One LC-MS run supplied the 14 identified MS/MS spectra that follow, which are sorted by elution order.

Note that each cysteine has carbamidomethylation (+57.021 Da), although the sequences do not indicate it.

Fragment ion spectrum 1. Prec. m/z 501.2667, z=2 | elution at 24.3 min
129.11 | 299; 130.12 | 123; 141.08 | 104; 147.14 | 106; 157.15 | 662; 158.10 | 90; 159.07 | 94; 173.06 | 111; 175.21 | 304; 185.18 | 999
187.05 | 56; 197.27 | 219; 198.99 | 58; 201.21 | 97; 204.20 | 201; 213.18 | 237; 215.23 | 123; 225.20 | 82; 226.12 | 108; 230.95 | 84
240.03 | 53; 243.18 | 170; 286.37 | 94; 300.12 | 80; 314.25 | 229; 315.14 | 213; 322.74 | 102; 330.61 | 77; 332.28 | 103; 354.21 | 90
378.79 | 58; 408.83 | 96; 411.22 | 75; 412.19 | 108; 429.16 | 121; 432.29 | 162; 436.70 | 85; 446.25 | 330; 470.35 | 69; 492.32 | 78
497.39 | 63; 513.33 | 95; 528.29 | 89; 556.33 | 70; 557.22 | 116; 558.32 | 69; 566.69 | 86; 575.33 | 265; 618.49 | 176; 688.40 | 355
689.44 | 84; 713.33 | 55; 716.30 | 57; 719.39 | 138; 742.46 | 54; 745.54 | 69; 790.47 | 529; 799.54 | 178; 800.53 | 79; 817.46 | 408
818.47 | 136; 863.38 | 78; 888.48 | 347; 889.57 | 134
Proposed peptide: LAELENQGK (0.99)
Peak assignments: 129.11 (y1-H2O+), 147.14 (y1+), 157.15 (a2+), 185.18 (b2+), 204.20 (y2+), 314.25 (b3+), 332.28 (y3+), 446.25 (y4+), 492.32 (prec-H2O++), 556.33 (b5+), 575.33 (y5+), 688.40 (y6+), 689.44 (y6+ iso1), 817.46 (y7+), 818.47 (y7+ iso1), 888.48 (y8+), 889.57 (y8+ iso1)

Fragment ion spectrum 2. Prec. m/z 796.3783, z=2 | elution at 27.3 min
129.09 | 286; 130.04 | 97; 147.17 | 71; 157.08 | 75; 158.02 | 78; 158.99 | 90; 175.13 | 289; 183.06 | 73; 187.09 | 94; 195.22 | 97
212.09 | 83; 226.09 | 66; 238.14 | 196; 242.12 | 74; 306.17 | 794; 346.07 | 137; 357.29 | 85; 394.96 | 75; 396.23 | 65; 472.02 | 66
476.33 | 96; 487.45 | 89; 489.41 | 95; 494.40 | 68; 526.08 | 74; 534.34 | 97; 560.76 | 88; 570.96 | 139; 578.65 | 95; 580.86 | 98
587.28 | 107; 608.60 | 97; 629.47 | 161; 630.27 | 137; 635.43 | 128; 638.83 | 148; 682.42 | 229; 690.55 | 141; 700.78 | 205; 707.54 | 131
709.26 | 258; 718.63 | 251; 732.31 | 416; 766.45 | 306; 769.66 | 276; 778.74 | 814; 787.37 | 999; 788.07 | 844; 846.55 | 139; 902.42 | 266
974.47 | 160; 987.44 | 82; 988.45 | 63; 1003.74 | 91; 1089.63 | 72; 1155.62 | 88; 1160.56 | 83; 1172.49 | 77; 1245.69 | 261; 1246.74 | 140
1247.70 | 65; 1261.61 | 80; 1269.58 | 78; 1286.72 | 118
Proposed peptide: LSDRDEADRLDMR (0.99)
Peak assignments: 157.08 (y1-H2O+), 158.02 (y1-NH3+), 175.13 (y1+), 183.06 (b2-H2O+), 306.17 (y2+), 494.40 (y8-H2O++), 534.34 (y4+), 560.76 (y9++), 587.28 (b5+), 638.83 (y10++), 902.42 (b8+), 987.44 (y8-H2O+), 1269.58 (b11-NH3+), 1286.72 (b11+)

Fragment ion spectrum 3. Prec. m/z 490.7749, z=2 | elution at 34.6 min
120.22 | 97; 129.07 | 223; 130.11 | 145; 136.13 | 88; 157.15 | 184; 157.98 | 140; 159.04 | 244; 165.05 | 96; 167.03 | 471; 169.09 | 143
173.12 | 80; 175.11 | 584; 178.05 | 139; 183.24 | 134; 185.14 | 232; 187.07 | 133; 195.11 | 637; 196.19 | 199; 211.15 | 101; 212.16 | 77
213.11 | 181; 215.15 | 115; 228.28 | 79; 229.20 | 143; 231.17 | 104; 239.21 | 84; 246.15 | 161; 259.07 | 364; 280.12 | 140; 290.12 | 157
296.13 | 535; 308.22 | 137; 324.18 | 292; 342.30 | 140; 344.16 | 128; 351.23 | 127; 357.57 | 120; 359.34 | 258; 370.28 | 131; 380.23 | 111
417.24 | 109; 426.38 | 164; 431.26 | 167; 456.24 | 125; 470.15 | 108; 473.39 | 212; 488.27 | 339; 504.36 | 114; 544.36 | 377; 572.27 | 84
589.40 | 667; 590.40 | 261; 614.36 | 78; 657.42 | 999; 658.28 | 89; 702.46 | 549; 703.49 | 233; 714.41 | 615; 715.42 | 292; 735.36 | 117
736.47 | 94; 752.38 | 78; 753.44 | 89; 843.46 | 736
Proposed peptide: HWLAANLR (0.99)
Peak assignments: 157.15 (y1-H2O+), 159.04 (immonium W), 175.11 (y1+), 296.13 (a2+), 324.18 (b2+), 456.24 (y4-NH3+), 473.39 (y4+), 544.36 (y5+), 657.42 (y6+), 658.28 (y6+ iso1), 843.46 (y7+)

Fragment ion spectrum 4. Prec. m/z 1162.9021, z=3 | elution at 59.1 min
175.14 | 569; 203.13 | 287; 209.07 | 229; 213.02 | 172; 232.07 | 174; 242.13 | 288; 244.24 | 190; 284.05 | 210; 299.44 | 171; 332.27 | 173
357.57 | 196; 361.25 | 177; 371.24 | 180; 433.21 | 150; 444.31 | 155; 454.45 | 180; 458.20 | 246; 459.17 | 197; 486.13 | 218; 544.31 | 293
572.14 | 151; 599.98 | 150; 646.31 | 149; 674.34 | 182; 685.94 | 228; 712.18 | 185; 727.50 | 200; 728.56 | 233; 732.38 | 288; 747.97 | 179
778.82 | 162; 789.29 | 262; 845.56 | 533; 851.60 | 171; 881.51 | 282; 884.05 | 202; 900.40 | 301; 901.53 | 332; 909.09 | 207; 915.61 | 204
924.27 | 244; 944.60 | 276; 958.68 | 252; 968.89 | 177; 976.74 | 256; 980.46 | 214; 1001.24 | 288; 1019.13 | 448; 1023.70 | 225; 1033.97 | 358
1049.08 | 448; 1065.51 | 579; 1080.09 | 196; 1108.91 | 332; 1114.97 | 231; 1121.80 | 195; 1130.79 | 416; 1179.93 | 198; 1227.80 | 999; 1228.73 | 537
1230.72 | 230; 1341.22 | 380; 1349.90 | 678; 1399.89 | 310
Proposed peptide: AMETAGLDPKDIDHVNAHATATPIGDTAEANALR (0.90)
Peak assignments: 175.14 (y1+ or a2+), 203.13 (b2+), 332.27 (b3+), 433.21 (b4+), 544.31 (y5+), 674.34 (b7+), 727.50 (y7-NH3+), 747.97 (b14++), 789.29 (b8+), 845.56 (y8+), 900.40 (y26+++), 958.68 (b18++), 1019.13 (y30+++), 1065.51 (y21++), 1080.09 (b21++), 1121.80 (b22-H2O++), 1130.79 (y11+ or b22++), 1179.93 (y23++), 1227.80 (y12+), 1228.73 (y12+ iso1), 1349.90 (y26++), 1399.89 (y14+)

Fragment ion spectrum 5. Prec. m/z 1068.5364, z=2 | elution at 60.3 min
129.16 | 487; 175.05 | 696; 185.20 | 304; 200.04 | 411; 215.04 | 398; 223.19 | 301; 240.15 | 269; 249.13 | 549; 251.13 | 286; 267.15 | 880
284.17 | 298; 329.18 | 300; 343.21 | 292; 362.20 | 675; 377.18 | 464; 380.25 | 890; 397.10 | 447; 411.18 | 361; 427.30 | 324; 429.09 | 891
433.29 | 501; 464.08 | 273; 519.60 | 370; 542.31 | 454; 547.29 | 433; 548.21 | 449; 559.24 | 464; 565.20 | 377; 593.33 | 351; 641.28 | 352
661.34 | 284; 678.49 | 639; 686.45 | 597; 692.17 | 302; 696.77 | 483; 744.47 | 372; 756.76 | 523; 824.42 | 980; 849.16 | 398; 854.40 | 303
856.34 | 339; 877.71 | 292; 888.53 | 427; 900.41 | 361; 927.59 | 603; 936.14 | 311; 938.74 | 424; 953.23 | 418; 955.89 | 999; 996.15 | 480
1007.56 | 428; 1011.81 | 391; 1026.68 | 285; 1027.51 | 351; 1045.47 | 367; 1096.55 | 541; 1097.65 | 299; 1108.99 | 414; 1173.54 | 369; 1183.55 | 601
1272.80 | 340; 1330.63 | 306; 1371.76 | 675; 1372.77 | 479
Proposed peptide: EHLANIQFSPVAHVTDAMR (0.99)
Peak assignments: 175.05 (y1+), 249.13 (b2-H2O+), 267.15 (b2+), 362.20 (b3-H2O+), 377.18 (y3+), 380.25 (b3+), 547.29 (b5-H2O+), 548.21 (b5-NH3+), 565.20 (b5+), 593.33 (y5+), 661.34 (b6-NH3+), 678.49 (b6+), 900.41 (y8+), 1096.55 (y10+), 1097.65 (y10+ iso1), 1183.55 (y11+), 1330.63 (y12+)

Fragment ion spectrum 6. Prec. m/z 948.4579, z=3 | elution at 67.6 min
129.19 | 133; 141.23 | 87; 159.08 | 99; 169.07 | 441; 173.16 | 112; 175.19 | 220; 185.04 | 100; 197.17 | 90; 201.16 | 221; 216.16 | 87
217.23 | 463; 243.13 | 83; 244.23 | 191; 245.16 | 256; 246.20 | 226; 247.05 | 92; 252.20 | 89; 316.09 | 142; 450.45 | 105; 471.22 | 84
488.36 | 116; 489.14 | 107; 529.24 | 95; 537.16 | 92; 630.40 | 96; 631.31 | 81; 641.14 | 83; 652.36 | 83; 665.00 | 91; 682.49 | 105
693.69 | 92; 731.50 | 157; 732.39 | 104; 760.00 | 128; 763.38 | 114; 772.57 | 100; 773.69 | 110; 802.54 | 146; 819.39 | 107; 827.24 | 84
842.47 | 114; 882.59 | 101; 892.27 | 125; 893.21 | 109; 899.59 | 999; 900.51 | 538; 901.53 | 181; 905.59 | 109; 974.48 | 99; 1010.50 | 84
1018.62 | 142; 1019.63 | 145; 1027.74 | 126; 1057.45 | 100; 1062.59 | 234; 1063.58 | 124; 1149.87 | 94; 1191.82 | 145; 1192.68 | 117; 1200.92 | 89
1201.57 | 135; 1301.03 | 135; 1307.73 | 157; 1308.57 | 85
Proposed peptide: LMAETFDKNMIDKDEYPATAAIEAR (0.99)
Peak assignments: 175.19 (y1+), 217.23 (a2+), 245.16 (b2+), 246.20 (y2+), 450.45 (y9++), 488.36 (y4+), 630.40 (y6+), 731.50 (y7+), 802.54 (y8+), 827.24 (b14++), 882.59 (b15-H2O++ or y9-NH3+), 899.59 (y9+), 900.51 (y9+ iso1), 1018.62 (y18++), 1062.59 (y10+), 1063.58 (y10+ iso1), 1149.87 (y20++)

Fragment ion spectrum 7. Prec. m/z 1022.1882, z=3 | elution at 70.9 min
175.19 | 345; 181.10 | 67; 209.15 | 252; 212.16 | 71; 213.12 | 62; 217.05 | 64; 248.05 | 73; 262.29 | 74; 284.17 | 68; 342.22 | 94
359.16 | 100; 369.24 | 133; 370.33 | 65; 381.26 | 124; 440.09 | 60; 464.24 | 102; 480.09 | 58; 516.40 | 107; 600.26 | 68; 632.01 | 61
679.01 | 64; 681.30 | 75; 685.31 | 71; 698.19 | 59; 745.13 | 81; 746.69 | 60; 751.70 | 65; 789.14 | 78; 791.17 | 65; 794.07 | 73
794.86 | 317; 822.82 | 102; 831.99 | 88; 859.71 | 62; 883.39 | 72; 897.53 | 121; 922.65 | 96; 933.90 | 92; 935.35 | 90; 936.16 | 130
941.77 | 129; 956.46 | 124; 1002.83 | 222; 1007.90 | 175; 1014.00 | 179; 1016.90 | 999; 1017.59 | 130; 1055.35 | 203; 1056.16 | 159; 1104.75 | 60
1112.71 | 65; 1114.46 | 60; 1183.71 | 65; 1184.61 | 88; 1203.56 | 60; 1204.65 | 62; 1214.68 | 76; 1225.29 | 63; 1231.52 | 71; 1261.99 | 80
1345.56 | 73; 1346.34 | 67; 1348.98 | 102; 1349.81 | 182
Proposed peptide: FPNPNDRDHLATLSFRPLQFVTEGHR (0.90)
Peak assignments: 175.19 (y1+), 217.05 (a2+), 342.22 (b3-NH3+), 359.16 (b3+), 369.24 (y3+), 685.31 (b6+), 746.69 (b13++), 822.82 (b21+++), 941.77 (b16++), 956.46 (b8+), 1055.35 (y18++), 1112.71 (y19++), 1183.71 (y10+), 1348.98 (b23++)

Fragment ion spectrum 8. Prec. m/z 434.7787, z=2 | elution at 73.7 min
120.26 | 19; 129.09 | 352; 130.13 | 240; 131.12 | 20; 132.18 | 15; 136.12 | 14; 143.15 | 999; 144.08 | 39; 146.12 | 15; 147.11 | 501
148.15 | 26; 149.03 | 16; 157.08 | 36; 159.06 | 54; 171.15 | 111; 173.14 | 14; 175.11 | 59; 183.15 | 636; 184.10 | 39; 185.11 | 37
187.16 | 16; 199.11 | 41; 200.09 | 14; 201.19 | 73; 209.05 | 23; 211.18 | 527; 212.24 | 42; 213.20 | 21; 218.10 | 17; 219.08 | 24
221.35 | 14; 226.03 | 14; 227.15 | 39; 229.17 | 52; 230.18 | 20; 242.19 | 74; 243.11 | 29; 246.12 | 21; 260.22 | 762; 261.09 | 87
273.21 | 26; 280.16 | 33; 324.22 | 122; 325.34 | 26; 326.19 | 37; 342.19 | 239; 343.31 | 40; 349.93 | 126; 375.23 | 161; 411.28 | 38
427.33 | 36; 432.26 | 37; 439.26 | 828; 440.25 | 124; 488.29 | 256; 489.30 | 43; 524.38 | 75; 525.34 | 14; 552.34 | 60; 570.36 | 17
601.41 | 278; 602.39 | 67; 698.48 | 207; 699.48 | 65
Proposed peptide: GLPLLDIK (0.99)
Peak assignments: 129.09 (y1-H2O+), 143.15 (a2+), 147.11 (y1+), 171.15 (b2+), 242.19 (y2-H2O+), 260.22 (y2+), 349.93 (y6++), 375.23 (y3+), 488.29 (y4+), 489.30 (y4+ iso1), 601.41 (y5+), 602.39 (y5+ iso1), 698.48 (y6+), 699.48 (y6+ iso1)

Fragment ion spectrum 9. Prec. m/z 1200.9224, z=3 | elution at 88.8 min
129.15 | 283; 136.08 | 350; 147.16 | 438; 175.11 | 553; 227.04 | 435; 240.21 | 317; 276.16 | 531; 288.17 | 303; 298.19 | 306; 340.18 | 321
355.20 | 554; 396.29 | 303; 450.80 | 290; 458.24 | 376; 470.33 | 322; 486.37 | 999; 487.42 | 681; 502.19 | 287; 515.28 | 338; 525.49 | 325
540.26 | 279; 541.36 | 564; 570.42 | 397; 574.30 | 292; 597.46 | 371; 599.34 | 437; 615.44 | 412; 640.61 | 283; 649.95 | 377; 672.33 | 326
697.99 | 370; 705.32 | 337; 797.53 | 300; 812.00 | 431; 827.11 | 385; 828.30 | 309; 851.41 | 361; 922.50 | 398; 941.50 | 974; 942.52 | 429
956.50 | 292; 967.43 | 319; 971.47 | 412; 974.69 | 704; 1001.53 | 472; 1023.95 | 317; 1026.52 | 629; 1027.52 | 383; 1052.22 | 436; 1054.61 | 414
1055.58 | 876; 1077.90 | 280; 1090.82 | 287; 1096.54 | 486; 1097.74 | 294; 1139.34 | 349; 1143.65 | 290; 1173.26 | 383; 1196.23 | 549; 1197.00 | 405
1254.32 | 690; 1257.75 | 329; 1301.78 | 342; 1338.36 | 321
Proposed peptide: AAERLPGMDLPEQFVPVEHSDADAPALEEPLEK (0.90)
Peak assignments: 129.15 (y1-H2O+), 147.16 (y1+), 276.16 (y2+), 486.37 (y4+), 541.36 (b5+), 615.44 (y5+), 649.95 (y18+++), 941.50 (b9+), 942.52 (b9+ iso1), 1023.95 (y19++), 1054.61 (b10+), 1096.54 (y10+)

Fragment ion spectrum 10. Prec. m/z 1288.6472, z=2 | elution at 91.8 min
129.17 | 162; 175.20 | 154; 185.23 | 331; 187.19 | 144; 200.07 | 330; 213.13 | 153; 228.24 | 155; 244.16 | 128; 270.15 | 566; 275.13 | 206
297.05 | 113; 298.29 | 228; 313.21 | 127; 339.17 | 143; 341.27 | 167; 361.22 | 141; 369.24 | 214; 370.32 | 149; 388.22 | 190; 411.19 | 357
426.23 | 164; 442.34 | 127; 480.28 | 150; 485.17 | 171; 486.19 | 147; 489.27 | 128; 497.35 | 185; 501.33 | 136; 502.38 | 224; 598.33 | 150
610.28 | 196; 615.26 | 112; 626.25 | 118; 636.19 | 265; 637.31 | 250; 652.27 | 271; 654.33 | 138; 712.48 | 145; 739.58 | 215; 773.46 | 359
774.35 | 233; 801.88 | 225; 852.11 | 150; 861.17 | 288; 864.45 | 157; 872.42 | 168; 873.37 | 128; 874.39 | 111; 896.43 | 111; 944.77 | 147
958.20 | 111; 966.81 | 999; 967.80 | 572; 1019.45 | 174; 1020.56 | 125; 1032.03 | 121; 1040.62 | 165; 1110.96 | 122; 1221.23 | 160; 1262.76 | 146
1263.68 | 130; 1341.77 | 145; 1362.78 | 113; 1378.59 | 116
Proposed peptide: IALAQITTGTDPSSNLELVESCTR (0.90)
Peak assignments: 175.20 (y1+), 185.23 (b2+), 270.15 (a3+), 298.29 (b3+), 341.27 (a4+), 369.24 (b4+), 480.28 (b5-NH3+), 497.35 (b5+), 610.28 (b6+), 652.27 (y5+), 864.45 (y7+), 1040.62 (y19++)

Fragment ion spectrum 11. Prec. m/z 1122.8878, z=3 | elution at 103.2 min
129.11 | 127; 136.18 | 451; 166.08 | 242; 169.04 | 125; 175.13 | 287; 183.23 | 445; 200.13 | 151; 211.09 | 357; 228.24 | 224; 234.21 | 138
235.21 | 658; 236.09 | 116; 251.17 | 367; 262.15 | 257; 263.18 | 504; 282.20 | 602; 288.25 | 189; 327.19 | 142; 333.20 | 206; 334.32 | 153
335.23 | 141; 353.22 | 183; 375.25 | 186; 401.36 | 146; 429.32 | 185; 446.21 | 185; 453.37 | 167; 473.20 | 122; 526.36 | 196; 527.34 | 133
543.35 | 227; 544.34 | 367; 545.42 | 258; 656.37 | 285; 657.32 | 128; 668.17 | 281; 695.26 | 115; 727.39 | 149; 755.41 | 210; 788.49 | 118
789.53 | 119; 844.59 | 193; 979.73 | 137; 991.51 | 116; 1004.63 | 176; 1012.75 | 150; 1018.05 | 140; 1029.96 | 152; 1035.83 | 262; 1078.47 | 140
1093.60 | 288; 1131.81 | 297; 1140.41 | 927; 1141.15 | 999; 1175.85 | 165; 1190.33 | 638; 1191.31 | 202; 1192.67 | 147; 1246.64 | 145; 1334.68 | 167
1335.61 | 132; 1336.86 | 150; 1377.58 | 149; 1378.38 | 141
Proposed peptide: YVAPIAFNIVPLAGNYVDDGSGETDEDQKLR (0.90)
Peak assignments: 136.18 (immonium Y), 175.13 (y1+), 235.21 (a2+), 263.18 (b2+), 288.25 (y2+), 526.36 (y4-H2O+ or b5-H2O+), 544.34 (y4+ or b5+), 788.49 (y6+), 979.73 (y27+++), 1004.63 (y8+), 1035.83 (y29+++), 1140.41 (y21++), 1334.68 (y12+), 1335.61 (y12+ iso1)

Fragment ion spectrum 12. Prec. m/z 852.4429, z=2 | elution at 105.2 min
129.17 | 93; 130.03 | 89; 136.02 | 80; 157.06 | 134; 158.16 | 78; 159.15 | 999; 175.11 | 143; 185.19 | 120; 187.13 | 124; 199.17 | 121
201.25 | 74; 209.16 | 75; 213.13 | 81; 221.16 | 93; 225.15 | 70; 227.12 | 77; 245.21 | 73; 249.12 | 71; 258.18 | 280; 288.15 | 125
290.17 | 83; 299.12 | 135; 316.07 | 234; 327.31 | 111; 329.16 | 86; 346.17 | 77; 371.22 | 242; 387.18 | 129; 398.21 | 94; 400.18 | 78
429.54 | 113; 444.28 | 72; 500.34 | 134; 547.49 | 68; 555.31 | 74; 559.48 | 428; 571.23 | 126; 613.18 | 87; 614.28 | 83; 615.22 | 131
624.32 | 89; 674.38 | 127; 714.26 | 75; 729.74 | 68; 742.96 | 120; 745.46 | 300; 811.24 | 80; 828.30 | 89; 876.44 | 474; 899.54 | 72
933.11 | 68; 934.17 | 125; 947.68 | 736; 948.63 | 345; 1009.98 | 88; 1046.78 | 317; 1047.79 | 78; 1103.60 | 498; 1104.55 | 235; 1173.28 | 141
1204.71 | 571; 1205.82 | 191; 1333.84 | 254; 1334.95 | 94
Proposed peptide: LAWETGVAMADSLLAR (0.99)
Peak assignments: 157.06 (a2+ or y1-H2O+), 159.15 (immonium W), 175.11 (y1+), 185.19 (b2+), 371.22 (b3+), 500.34 (b4+), 559.48 (y5+), 674.38 (y6+), 745.46 (y7+), 828.30 (b8+), 876.44 (y8+), 947.68 (y9+), 948.63 (y9+ iso1), 1046.78 (y10+), 1047.79 (y10+ iso1), 1103.60 (y11+), 1104.55 (y11+ iso1), 1204.71 (y12+), 1205.82 (y12+ iso1), 1333.84 (y13+), 1334.95 (y13+ iso1)

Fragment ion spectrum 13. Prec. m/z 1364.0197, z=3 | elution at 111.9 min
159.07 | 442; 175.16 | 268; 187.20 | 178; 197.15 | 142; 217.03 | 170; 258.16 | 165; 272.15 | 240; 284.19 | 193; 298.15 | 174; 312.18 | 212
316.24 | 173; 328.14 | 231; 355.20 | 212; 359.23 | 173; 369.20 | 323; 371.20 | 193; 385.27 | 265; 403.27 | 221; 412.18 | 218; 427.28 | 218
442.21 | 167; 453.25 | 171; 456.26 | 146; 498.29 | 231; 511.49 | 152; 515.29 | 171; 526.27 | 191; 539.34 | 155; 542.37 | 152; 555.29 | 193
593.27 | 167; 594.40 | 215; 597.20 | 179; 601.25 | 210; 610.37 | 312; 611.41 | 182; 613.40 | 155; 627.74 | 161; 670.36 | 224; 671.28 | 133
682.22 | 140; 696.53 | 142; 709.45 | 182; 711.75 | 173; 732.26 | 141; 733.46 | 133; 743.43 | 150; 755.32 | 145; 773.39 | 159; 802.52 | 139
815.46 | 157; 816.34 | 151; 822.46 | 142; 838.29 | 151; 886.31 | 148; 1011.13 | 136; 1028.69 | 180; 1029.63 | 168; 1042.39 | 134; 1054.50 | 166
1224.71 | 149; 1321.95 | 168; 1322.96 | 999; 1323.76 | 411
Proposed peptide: DTWESLTAAGLDSVPVNTFSYYDHVLDTAVLVGALPPR (0.90)
Peak assignments: 159.07 (immonium W), 175.16 (y1+), 217.03 (b2+), 272.15 (y2+), 355.20 (y7++), 369.20 (y3+), 601.25 (b5-H2O+), 610.37 (y6+), 709.45 (y7+), 732.26 (b6+), 815.46 (b7-H2O+), 822.46 (y8+), 1224.71 (y22++), 1322.96 (y24++)

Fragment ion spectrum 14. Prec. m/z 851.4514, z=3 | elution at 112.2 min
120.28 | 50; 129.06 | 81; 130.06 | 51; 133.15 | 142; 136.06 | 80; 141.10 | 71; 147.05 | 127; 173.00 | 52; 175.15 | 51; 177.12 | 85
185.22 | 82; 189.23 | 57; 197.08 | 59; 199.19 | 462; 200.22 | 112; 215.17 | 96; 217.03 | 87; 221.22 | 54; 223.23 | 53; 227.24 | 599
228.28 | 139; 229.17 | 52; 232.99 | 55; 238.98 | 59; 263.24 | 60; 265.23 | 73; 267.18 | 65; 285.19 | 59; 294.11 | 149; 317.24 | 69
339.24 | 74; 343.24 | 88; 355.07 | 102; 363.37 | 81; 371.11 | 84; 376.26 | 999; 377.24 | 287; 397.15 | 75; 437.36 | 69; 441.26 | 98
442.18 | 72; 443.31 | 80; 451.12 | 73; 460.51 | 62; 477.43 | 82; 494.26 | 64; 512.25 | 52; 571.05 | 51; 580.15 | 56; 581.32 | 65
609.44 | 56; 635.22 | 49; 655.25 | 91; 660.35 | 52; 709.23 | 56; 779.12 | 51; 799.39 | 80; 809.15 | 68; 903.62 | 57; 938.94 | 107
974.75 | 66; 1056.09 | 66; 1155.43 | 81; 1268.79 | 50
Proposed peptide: IIDTYAAATQHVDQGLSLTLFFK (0.90)
Peak assignments: 129.06 (y1-H2O+), 136.06 (immonium Y), 147.05 (y1+), 199.19 (a2+), 221.22 (y3++), 227.24 (b2+), 294.11 (y2+), 441.26 (y3+), 443.31 (b4+), 655.25 (y5+), 938.94 (y17++), 1268.79 (y11+)

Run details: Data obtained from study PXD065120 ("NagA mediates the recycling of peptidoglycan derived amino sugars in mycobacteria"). Biological source: Mycolicibacterium smegmatis. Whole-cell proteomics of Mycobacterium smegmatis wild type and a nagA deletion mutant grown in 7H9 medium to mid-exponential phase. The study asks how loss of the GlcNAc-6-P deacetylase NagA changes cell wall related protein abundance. Experimental condition: material: whole cells; medium: Middlebrook 7H9; time: mid-exponential phase (OD600 0.8); genotype: wild type. Proteolytic enzyme: trypsin. Recorded on Orbitrap Fusion. Fragment tolerance: 0.5 m/z.